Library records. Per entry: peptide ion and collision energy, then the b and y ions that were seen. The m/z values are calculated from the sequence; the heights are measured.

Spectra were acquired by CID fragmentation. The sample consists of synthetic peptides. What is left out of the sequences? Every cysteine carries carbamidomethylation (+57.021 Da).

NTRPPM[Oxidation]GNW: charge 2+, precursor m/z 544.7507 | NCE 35
BEGIN PEAKS
(372.20 100) b3
(717.30 91) y6
(873.40 35) y7
(442.71 25) b8++
(884.40 22) b8
(713.34 17) b6
(205.10 15) y1
(487.73 10) y8++
(216.10 9) b2
(770.36 6) b7
(376.16 5) y3
(620.25 3) y5
(319.14 3) y2
(235.13 2) b4++
(385.68 1) b7++
(357.17 1) b6++
(974.45 1) y8
END PEAKS

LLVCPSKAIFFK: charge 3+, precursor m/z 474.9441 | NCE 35
BEGIN PEAKS
(655.37 100) y11++
(227.18 63) b2
(549.29 32) y9++
(937.55 17) y8
(441.25 6) y3
(469.28 5) y8++
(399.73 4) b7++
(326.24 4) b3
(625.37 4) y5
(435.25 3) b8++
(554.33 3) y4
(313.19 3) y5++
(491.79 2) b9++
(486.27 2) b4
(294.18 1) y2
(869.49 1) b8
(377.24 1) y6++
(638.86 1) b11++
(670.36 1) b6
(277.67 1) y4++
(753.47 1) y6
(565.33 1) b10++
(147.11 1) y1
(420.75 1) y7++
(583.33 1) b5
(798.45 1) b7
(840.50 1) y7
(982.58 1) b9
(1097.58 1) y9
(221.13 1) y3++
(1129.64 1) b10
END PEAKS

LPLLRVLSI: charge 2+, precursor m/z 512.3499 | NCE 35
BEGIN PEAKS
(455.81 100) y8++
(805.57 89) b7
(446.80 62) b8++
(437.31 45) b4
(219.13 41) y2
(892.60 36) b8
(813.56 18) y7
(403.29 13) b7++
(700.47 12) y6
(587.39 10) y5
(692.48 9) b6
(324.23 7) b3
(431.29 7) y4
(910.61 7) y8
(407.28 6) y7++
(346.74 5) b6++
(211.14 4) b2
(593.41 3) b5
(332.22 3) y3
(297.21 1) b5++
(294.20 1) y5++
END PEAKS

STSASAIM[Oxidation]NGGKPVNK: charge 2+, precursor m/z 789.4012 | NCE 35
BEGIN PEAKS
(457.28 100) y4
(960.49 51) y9
(1121.53 45) b12
(695.36 34) y14++
(813.46 29) y8
(1073.58 28) y10
(699.41 24) y7
(616.33 20) y12++
(1144.61 16) y11
(1231.65 15) y12
(642.39 14) y6
(261.16 14) y2
(1317.65 14) b14
(651.85 10) y13++
(618.31 10) b7
(505.23 10) b6
(879.39 9) b9
(765.34 9) b8
(585.37 7) y5
(572.81 7) y11++
(993.43 7) b11
(745.89 5) y15++
(537.29 5) y10++
(1431.69 4) b15
(480.75 4) y9++
(936.41 3) b10
(1218.58 3) b13
(434.19 3) b5
(1302.68 2) y13
(716.35 2) b15++
(360.22 2) y3
(347.16 2) b4
(609.79 1) b13++
(659.33 1) b14++
(1389.72 1) y14
(276.12 1) b3
(407.23 1) y8++
END PEAKS

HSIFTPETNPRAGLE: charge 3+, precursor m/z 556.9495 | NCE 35
BEGIN PEAKS
(761.39 100) b14++
(642.36 41) y6
(514.25 29) b9++
(586.30 25) b5
(545.30 16) y5
(640.82 13) b11++
(704.85 13) b13++
(429.23 11) y8++
(542.28 10) y10++
(457.22 9) b8++
(812.39 9) b7
(756.40 8) y7
(321.68 7) y6++
(676.34 5) b12++
(485.25 4) b4
(406.70 4) b7++
(857.45 4) y8
(389.20 3) y4
(913.44 3) b8
(378.70 3) y7++
(1027.48 2) b9
(342.18 2) b6++
(592.80 2) y11++
(293.65 1) b5++
(261.14 1) y2
(683.35 1) b6
(225.10 1) b2
(338.18 1) b3
(318.17 1) y3
(722.88 1) y13++
(666.33 1) y12++
(766.39 1) y14++
(562.77 1) b10++
(1083.54 1) y10
(986.49 1) y9
(243.13 1) b4++
(1280.64 1) b11
(273.16 1) y5++
(1184.59 1) y11
END PEAKS

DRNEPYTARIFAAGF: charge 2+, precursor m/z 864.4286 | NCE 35
BEGIN PEAKS
(806.92 100) y14++
(1213.64 30) y11
(515.22 9) b4
(781.44 5) y7
(781.89 5) b14++
(1456.72 4) y13
(552.27 2) b9++
(953.52 2) y9
(1342.68 2) y12
(775.34 2) b6
(682.34 2) b11++
(717.86 2) b12++
(852.47 2) y8
(386.18 2) b3
(753.38 1) b13++
(947.42 1) b8
(272.14 1) b2
(1116.58 1) y10
(876.38 1) b7
(625.33 1) y6
(608.81 1) b10++
(607.32 1) y11++
(512.25 1) y5
(612.27 1) b5
(1103.52 1) b9
(671.84 1) y12++
(365.18 1) y4
(294.14 1) y3
(728.86 1) y13++
(474.21 1) b8++
(1216.61 1) b10
(438.70 1) b7++
(558.80 1) y10++
(477.26 1) y9++
(1434.71 1) b12
(391.22 1) y7++
(1363.68 1) b11
(1562.77 1) b14
END PEAKS

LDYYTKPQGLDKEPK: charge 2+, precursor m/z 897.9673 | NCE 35
BEGIN PEAKS
(783.91 100) y13++
(784.39 100) b6
(1011.55 81) y9
(1294.63 25) b11
(1551.77 20) b13
(501.30 18) y4
(776.39 13) b13++
(1139.64 11) y10
(656.29 10) b5
(1240.69 8) y11
(1422.73 7) b12
(786.44 6) y7
(392.18 5) b3
(616.33 5) y5
(620.85 4) y11++
(881.44 4) b7
(1066.52 4) b9
(702.38 3) y12++
(824.91 3) b14++
(1179.60 3) b10
(555.24 3) b4
(841.43 2) y14++
(570.32 2) y10++
(1009.50 2) b8
(373.21 2) y3
(729.41 2) y6
(1403.75 1) y12
(914.49 1) y8
(711.87 1) b12++
(506.28 1) y9++
(505.25 1) b8++
(1566.82 1) y13
(1681.84 1) y14
(441.22 1) b7++
(457.75 1) y8++
END PEAKS

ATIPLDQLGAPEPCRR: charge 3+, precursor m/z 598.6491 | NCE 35
BEGIN PEAKS
(754.89 100) y13++
(811.43 7) y14++
(706.36 2) y12++
(649.82 2) y11++
(592.30 1) y10++
(286.18 1) b3
(471.73 1) y8++
(588.30 1) y4
(443.22 1) y7++
(407.70 1) y6++
(611.34 1) b6
(528.27 1) y9++
(861.95 1) y15++
(383.23 1) b4
(852.48 1) b8
(496.31 1) b5
(173.09 1) b2
(810.41 1) b15++
(294.66 1) y4++
(814.40 1) y6
(331.22 1) y2
(246.13 1) y3++
(491.25 1) y3
(739.40 1) b7
(717.35 1) y5
(909.50 1) b9
(1077.59 1) b11
(359.18 1) y5++
(980.54 1) b10
(175.12 1) y1
(1206.64 1) b12
(885.44 1) y7
(942.46 1) y8
END PEAKS

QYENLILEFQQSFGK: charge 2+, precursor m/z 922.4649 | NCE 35
BEGIN PEAKS
(1083.55 100) y9
(970.46 56) y8
(1196.63 47) y10
(841.42 42) y7
(694.35 17) y6
(761.38 16) b6
(874.47 11) b7
(438.23 10) y4
(1003.51 9) b8
(566.29 8) y5
(1278.64 8) b10
(1309.72 7) y11
(1423.76 7) y12
(648.30 7) b5
(1150.58 7) b9
(1552.80 7) y13
(1406.70 7) b11
(858.44 5) y14++
(1493.73 4) b12
(351.20 4) y3
(1640.80 3) b13
(1697.82 2) b14
(421.17 2) b3
(421.21 2) y7++
(776.90 2) y13++
(535.21 2) b4
(292.13 1) b2
(712.38 1) y12++
(655.36 1) y11++
(542.28 1) y9++
(1715.86 1) y14
(598.82 1) y10++
(485.74 1) y8++
END PEAKS

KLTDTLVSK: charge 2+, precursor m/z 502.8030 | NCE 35
BEGIN PEAKS
(763.42 100) y7
(876.50 86) y8
(547.34 39) y5
(458.26 27) b4
(771.46 25) b7
(234.14 19) y2
(858.49 14) b8
(662.37 13) y6
(242.19 10) b2
(333.21 7) y3
(672.39 6) b6
(446.30 4) y4
(429.75 3) b8++
(343.23 2) b3
(147.11 2) y1
(559.31 1) b5
(438.76 1) y8++
(280.16 1) b5++
(386.23 1) b7++
(274.18 1) y5++
(336.70 1) b6++
END PEAKS

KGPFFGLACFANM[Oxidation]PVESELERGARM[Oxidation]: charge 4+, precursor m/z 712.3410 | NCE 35
BEGIN PEAKS
(695.34 100) y12++
(825.88 59) y14++
(729.34 34) b13++
(861.40 29) y15++
(768.86 23) y13++
(934.94 22) y16++
(935.44 22) b17++
(598.80 16) b11++
(818.46 16) b8
(818.72 16) b22+++
(655.82 13) b12++
(550.92 12) y14+++
(623.63 12) y16+++
(574.60 10) y15+++
(563.28 10) b10++
(978.49 9) b9
(463.90 9) y12+++
(747.42 7) b7
(597.28 7) y10++
(646.82 5) y11++
(700.65 5) y18+++
(489.75 5) b9++
(1014.95 5) y17++
(1125.56 4) b10
(577.31 4) b5
(512.91 3) y13+++
(1196.59 3) b11
(634.33 3) b6
(409.73 2) b8++
(887.75 2) y23+++
(532.76 2) y9++
(894.44 2) b24+++
(977.48 2) y8
(735.36 2) y6
(806.37 2) y21+++
(430.24 2) b4
(450.21 1) y4
(606.31 1) y5
(1050.47 1) y18++
(374.21 1) b7++
(1310.64 1) b12
(757.35 1) y20+++
(999.96 1) b18++
(906.75 1) y24+++
(891.92 1) b16++
(799.72 1) b21+++
(1457.67 1) b13
(738.34 1) y19+++
(842.40 1) b23+++
(848.44 1) y7
(355.51 1) y9+++
(424.72 1) y7++
(431.55 1) y11+++
(322.15 1) y2
(393.19 1) y3
(289.16 1) b5++
(398.52 1) y10+++
(303.66 1) y5++
(1064.52 1) y9
(368.18 1) y6++
(1056.50 1) b19++
(326.50 1) y8+++
(1193.56 1) y10
(1292.63 1) y11
(1209.06 1) y21++
(283.18 1) b3
(1107.01 1) y19++
(1282.59 1) y22++
(1227.58 1) b22++
END PEAKS

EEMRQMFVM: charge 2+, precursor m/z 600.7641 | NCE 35
BEGIN PEAKS
(526.24 100) b8++
(952.40 41) b7
(527.24 29) y4
(1051.47 25) b8
(476.70 24) b7++
(249.13 24) y2
(805.33 15) b6
(396.20 10) y3
(546.23 4) b4
(674.29 3) b5
(942.44 3) y7
(811.40 2) y6
(259.09 2) b2
(536.24 1) y8++
(655.29 1) y5
(390.13 1) b3
(403.17 1) b6++
(406.20 1) y6++
(1071.48 1) y8
END PEAKS